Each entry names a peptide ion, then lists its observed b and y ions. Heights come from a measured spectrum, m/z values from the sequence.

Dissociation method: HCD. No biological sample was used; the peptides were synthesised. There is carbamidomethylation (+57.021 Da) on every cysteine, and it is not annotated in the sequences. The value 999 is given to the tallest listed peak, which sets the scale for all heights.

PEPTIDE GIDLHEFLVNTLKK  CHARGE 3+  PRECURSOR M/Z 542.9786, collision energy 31
m/z 147.113 (I 88) (y1)
m/z 171.113 (I 176) (b2)
m/z 245.173 (I 11) (y4^2+)
m/z 275.208 (I 105) (y2)
m/z 286.140 (I 104) (b3)
m/z 302.195 (I 65) (y5^2+)
m/z 351.729 (I 86) (y6^2+)
m/z 388.292 (I 61) (y3)
m/z 406.701 (I 14) (b7^2+)
m/z 463.243 (I 10) (b8^2+)
m/z 489.340 (I 122) (y4)
m/z 536.283 (I 31) (b5)
m/z 546.327 (I 20) (y9^2+)
m/z 603.382 (I 454) (y5)
m/z 614.856 (I 353) (y10^2+)
m/z 665.325 (I 52) (b6)
m/z 671.398 (I 178) (y11^2+)
m/z 702.451 (I 241) (y6)
m/z 728.912 (I 999) (y12^2+)
m/z 812.394 (I 251) (b7)
m/z 815.535 (I 37) (y7)
m/z 925.478 (I 233) (b8)
m/z 962.603 (I 87) (y8)
m/z 1024.546 (I 29) (b9)
m/z 1091.646 (I 71) (y9)

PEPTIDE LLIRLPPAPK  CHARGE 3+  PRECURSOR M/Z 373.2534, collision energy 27
m/z 147.113 (I 94) (y1)
m/z 206.631 (I 4) (y4^2+)
m/z 227.175 (I 103) (b2)
m/z 244.166 (I 918) (y2)
m/z 248.684 (I 68) (b4^2+)
m/z 255.158 (I 72) (y5^2+)
m/z 305.226 (I 22) (b5^2+)
m/z 315.203 (I 61) (y3)
m/z 340.259 (I 13) (b3)
m/z 353.752 (I 44) (b6^2+)
m/z 389.750 (I 40) (y7^2+)
m/z 402.279 (I 12) (b7^2+)
m/z 412.255 (I 234) (y4)
m/z 446.292 (I 999) (y8^2+)
m/z 496.361 (I 241) (b4)
m/z 502.834 (I 877) (y9^2+)
m/z 509.308 (I 153) (y5)
m/z 609.445 (I 201) (b5)
m/z 622.392 (I 30) (y6)
m/z 778.493 (I 15) (y7)
m/z 874.587 (I 12) (b8)
m/z 891.577 (I 4) (y8)

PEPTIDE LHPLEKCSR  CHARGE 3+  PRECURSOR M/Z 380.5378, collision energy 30
m/z 175.119 (I 534) (y1)
m/z 251.150 (I 817) (b2)
m/z 262.151 (I 89) (y2)
m/z 396.705 (I 275) (y6^2+)
m/z 422.182 (I 387) (y3)
m/z 445.232 (I 999) (y7^2+)
m/z 513.761 (I 78) (y8^2+)
m/z 550.277 (I 467) (y4)
m/z 679.319 (I 920) (y5)
m/z 792.403 (I 518) (y6)

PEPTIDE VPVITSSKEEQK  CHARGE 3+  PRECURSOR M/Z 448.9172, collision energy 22
m/z 147.113 (I 16) (y1)
m/z 197.128 (I 125) (b2)
m/z 275.171 (I 38) (y2)
m/z 296.197 (I 17) (b3)
m/z 331.179 (I 4) (y5^2+)
m/z 374.695 (I 3) (y6^2+)
m/z 404.214 (I 10) (y3)
m/z 406.747 (I 2) (b8^2+)
m/z 409.281 (I 8) (b4)
m/z 418.211 (I 10) (y7^2+)
m/z 468.735 (I 64) (y8^2+)
m/z 471.269 (I 4) (b9^2+)
m/z 510.329 (I 3) (b5)
m/z 525.277 (I 174) (y9^2+)
m/z 533.257 (I 17) (y4)
m/z 535.790 (I 27) (b10^2+)
m/z 574.812 (I 476) (y10^2+)
m/z 597.361 (I 2) (b6)
m/z 599.819 (I 7) (b11^2+)
m/z 623.338 (I 999) (y11^2+)
m/z 661.352 (I 3) (y5)
m/z 748.384 (I 5) (y6)
m/z 812.488 (I 2) (b8)
m/z 835.416 (I 11) (y7)
m/z 936.463 (I 24) (y8)
m/z 1049.547 (I 14) (y9)

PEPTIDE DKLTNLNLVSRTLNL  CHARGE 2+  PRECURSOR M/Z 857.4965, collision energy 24
m/z 132.102 (I 28) (y1)
m/z 244.129 (I 315) (b2)
m/z 246.145 (I 197) (y2)
m/z 357.213 (I 336) (b3)
m/z 359.229 (I 45) (y3)
m/z 458.261 (I 215) (b4)
m/z 460.277 (I 43) (y4)
m/z 572.304 (I 104) (b5)
m/z 616.378 (I 162) (y5)
m/z 627.862 (I 63) (b11^2+)
m/z 678.386 (I 235) (b12^2+)
m/z 685.388 (I 266) (b6)
m/z 703.410 (I 607) (y6)
m/z 734.928 (I 933) (b13^2+)
m/z 735.936 (I 52) (y13^2+)
m/z 791.949 (I 999) (b14^2+)
m/z 799.431 (I 128) (b7)
m/z 799.983 (I 384) (y14^2+)
m/z 802.478 (I 492) (y7)
m/z 912.515 (I 142) (b8)
m/z 915.562 (I 295) (y8)
m/z 1011.583 (I 216) (b9)
m/z 1029.605 (I 543) (y9)
m/z 1098.615 (I 38) (b10)
m/z 1142.689 (I 238) (y10)
m/z 1254.716 (I 37) (b11)
m/z 1256.732 (I 238) (y11)
m/z 1355.764 (I 32) (b12)
m/z 1357.780 (I 258) (y12)
m/z 1470.864 (I 34) (y13)

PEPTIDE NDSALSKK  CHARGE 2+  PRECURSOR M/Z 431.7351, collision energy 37
m/z 147.113 (I 999) (y1)
m/z 230.077 (I 685) (b2)
m/z 275.208 (I 602) (y2)
m/z 317.109 (I 111) (b3)
m/z 317.200 (I 94) (y6^2+)
m/z 362.240 (I 955) (y3)
m/z 374.714 (I 46) (y7^2+)
m/z 475.324 (I 742) (y4)
m/z 546.361 (I 573) (y5)
m/z 633.393 (I 864) (y6)
m/z 748.420 (I 434) (y7)